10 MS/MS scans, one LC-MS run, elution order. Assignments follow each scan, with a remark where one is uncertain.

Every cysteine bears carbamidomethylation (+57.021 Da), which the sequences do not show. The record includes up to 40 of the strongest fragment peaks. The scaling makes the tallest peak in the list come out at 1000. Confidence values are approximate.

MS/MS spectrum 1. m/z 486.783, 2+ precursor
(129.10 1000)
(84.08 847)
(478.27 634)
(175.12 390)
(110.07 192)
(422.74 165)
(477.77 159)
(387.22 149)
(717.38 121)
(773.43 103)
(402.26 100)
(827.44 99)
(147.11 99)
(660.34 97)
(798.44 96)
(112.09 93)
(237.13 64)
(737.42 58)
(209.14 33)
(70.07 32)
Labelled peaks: 84.08 -> immonium K-NH3, 112.09 -> immonium R-NH3, 175.12 -> y1, 387.22 -> y6++, 402.26 -> y3, 422.74 -> y7++, 477.77 -> precursor-H2O++, 478.27 -> precursor-NH3++, 660.34 -> y5, 773.43 -> y6, 798.44 -> b7, 827.44 -> y7-NH3
Peptide: KAIEEARR [confident, 99%]
Calculated mass: 971.5512 Da
Cleavages seen: 5 of 7
Species: Pseudomonas putida

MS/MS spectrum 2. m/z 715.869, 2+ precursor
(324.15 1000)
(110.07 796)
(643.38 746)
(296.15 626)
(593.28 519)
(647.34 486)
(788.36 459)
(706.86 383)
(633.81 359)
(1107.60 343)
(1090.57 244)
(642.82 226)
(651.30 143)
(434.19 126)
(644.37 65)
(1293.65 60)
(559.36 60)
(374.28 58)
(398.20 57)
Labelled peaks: 110.07 -> immonium H, 296.15 -> a2, 324.15 -> b2, 374.28 -> y3, 398.20 -> internal-PGDK, 434.19 -> b3-H2O, 593.28 -> b10++, 633.81 -> b11-H2O++, 642.82 -> b11++, 643.38 -> y6, 647.34 -> y11++, 651.30 -> b5, 706.86 -> precursor-H2O++, 788.36 -> b6, 1090.57 -> y10-NH3, 1107.60 -> y10
Peptide: HWQQAHPGDKVK [confident, 99%]
Calculated mass: 1429.7215 Da
Cleavages seen: 7 of 11
Species: Pseudomonas putida

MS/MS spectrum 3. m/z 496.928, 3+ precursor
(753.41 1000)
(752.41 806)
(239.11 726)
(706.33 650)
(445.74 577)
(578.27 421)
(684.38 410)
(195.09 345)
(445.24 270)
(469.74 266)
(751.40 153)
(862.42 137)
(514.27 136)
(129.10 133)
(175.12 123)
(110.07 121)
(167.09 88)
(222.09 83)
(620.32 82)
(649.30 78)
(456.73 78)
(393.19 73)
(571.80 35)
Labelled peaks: 175.12 -> y1, 393.19 -> y3, 514.27 -> b4, 578.27 -> y5, 649.30 -> y6, 684.38 -> b6, 706.33 -> y7, 862.42 -> y9
Peptide: QRQTIGVGAGQMSR [confident, 99%]
Calculated mass: 1487.7627 Da
Cleavages seen: 8 of 13
Species: Pseudomonas putida

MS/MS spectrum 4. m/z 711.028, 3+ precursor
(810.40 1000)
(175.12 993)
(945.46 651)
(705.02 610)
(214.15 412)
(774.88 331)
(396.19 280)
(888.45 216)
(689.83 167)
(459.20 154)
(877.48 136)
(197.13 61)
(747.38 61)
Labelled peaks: 175.12 -> y1, 214.15 -> a2, 396.19 -> b4-NH3, 689.83 -> y14++, 705.02 -> precursor-H2O+++, 747.38 -> y8, 774.88 -> y16++, 810.40 -> y17++, 888.45 -> y19++, 945.46 -> y20++
Peptide: QINGVAGIAQHSAHSANAAASR [probable, 90%]
Calculated mass: 2130.0679 Da
Cleavages seen: 7 of 21
Species: Pseudomonas putida

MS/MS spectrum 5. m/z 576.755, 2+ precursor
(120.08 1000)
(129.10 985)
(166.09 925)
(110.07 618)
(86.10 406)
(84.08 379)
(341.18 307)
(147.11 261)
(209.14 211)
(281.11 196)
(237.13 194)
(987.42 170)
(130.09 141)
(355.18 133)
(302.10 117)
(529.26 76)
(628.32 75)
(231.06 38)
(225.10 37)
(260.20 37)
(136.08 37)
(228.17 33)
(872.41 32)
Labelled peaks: 84.08 -> immonium K-NH3, 120.08 -> immonium F, 166.09 -> y1, 228.17 -> b2, 281.11 -> y2, 302.10 -> internal-DGE, 529.26 -> b5, 628.32 -> b6, 872.41 -> b8, 987.42 -> b9
Peptide: VKDGEVEDDF [confident, 99%]
Calculated mass: 1151.4982 Da
Cleavages seen: 5 of 9
Species: Pseudomonas putida

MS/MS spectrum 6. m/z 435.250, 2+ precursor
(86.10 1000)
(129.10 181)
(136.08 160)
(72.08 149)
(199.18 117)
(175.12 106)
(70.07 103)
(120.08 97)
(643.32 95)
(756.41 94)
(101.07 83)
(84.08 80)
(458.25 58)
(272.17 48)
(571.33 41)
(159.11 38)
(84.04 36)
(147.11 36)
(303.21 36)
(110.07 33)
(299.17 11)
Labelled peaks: 70.07 -> immonium P, 84.04 -> immonium Q-NH3, 86.10 -> immonium L/I, 101.07 -> immonium Q, 175.12 -> y1, 272.17 -> y2, 299.17 -> b3, 458.25 -> y3, 571.33 -> y4, 756.41 -> y6
Peptide: LGQLWPR [probable, 90%]
Calculated mass: 868.4919 Da
Cleavages seen: 5 of 6
Species: Pseudomonas putida

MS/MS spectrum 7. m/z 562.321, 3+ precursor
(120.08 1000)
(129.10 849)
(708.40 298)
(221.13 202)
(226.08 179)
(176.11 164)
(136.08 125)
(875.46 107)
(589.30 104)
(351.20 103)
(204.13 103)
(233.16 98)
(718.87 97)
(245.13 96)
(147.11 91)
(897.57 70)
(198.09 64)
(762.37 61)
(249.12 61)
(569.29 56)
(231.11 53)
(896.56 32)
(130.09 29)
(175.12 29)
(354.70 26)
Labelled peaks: 120.08 -> immonium F, 129.10 -> y1-H2O, 130.09 -> y1-NH3, 147.11 -> y1, 176.11 -> y3++, 204.13 -> y2, 245.13 -> internal-PF, 351.20 -> y3, 354.70 -> y6++, 589.30 -> b5, 708.40 -> y6
Peptide: KM[Oxidation]ALELFKPFIFGK [probable, 90%]
Calculated mass: 1683.9422 Da
Cleavages seen: 5 of 13
Species: Pseudomonas putida

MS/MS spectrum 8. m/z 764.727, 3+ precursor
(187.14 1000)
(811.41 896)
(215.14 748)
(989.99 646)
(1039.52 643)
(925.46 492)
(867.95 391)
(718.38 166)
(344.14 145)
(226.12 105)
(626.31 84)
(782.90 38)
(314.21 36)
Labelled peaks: 187.14 -> a2, 215.14 -> b2, 314.21 -> b3, 344.14 -> internal-VED, 626.31 -> y11++, 718.38 -> y13++, 782.90 -> y14++, 811.41 -> y15++, 867.95 -> y16++, 925.46 -> y17++, 989.99 -> y18++, 1039.52 -> y19++
Peptide: TLVEDIGEALGCGAYVAELRR [probable, 90%]
Calculated mass: 2291.1580 Da
Cleavages seen: 8 of 20
Species: Pseudomonas putida

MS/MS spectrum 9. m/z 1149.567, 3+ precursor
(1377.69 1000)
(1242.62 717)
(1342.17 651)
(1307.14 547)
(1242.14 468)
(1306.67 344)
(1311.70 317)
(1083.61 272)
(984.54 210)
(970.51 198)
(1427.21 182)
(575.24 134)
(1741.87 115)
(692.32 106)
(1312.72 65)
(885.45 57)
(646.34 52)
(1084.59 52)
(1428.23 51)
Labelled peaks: 575.24 -> b6-H2O, 646.34 -> y6, 692.32 -> b7, 1242.14 -> y27++, 1306.67 -> y28++, 1342.17 -> y29++, 1377.69 -> y30++, 1427.21 -> y31++, 1741.87 -> y18
Peptide: TTGFDAVAAEGGSAAVEAVGAAHNAGISAFVGEELAK selected as M+1 [possible, 60%]

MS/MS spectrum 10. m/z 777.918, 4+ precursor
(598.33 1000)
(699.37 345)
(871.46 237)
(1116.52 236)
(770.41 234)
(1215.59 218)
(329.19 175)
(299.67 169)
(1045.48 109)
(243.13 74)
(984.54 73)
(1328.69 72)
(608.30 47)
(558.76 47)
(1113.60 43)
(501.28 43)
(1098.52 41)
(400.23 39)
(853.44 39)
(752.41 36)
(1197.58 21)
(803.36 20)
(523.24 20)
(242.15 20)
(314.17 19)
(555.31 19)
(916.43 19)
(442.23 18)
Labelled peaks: 242.15 -> internal-LQ, 243.13 -> internal-EL, 299.67 -> y6++, 314.17 -> internal-LEA, 329.19 -> y3, 400.23 -> y4, 442.23 -> internal-LQAE, 501.28 -> y5, 598.33 -> y6, 699.37 -> y7, 752.41 -> y8-H2O, 770.41 -> y8, 803.36 -> b8, 853.44 -> y9-H2O, 871.46 -> y9, 916.43 -> b9, 984.54 -> y10, 1045.48 -> b10, 1098.52 -> b11-H2O, 1113.60 -> y11, 1116.52 -> b11, 1197.58 -> b12-H2O, 1215.59 -> b12, 1328.69 -> b13
Peptide: MGTGVDELLEAVLLQAEILELTATPTAPGR [confident, 99%]
Calculated mass: 3107.6424 Da
Cleavages seen: 15 of 29
Species: Pseudomonas putida

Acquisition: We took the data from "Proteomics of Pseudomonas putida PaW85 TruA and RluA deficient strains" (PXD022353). Species sampled: Pseudomonas putida KT2440. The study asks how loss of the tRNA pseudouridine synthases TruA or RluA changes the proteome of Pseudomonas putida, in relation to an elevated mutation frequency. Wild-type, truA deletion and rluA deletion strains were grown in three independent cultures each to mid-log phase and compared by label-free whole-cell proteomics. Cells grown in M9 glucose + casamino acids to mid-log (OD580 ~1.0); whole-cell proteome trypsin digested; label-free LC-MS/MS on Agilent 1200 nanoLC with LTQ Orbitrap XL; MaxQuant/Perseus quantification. Conditions of this sample: strain: PaW85 (KT2440 isogenic); material: whole cells; genotype: wild type; medium: M9 glucose + casamino acids; time: mid-log phase. Proteolysis: trypsin. The mass spectrometer used for acquisition was LTQ Orbitrap XL.